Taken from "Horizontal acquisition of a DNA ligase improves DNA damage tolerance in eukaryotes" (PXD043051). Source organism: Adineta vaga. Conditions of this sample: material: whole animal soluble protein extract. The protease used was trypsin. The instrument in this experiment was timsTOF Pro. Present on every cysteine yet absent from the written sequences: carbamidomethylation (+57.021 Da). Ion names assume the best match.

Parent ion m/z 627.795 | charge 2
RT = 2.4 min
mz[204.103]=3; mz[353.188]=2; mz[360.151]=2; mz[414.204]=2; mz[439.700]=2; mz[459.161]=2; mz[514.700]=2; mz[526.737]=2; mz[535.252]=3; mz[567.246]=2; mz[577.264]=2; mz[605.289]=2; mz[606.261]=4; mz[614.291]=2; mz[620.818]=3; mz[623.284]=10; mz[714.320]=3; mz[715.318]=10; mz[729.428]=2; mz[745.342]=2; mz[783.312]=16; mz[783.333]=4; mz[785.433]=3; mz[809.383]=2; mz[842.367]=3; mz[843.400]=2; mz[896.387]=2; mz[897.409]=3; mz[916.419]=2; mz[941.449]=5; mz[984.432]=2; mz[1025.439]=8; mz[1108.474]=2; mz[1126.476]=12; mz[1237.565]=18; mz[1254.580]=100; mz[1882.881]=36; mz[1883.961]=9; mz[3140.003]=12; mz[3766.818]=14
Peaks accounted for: {"prec": 1254.580, "y6": 783.312, "y9": 1126.476, "y5": 623.284, "y8": 1025.439, "y5-NH3": 606.261, "y7": 896.387, "b7-H2O": 843.400, "b9": 1108.474, "y7-H2O++": 439.700, "b5-H2O": 614.291}
Best hit: KTEICQTCSK (confidence 99%)
Modifications: only the fixed ones
Chemical formula: C49H87N15O19S2
Matched intensity: 51%
Measured neutral mass: 1253.575 Da
Order not shown by the fragments: Q6-S9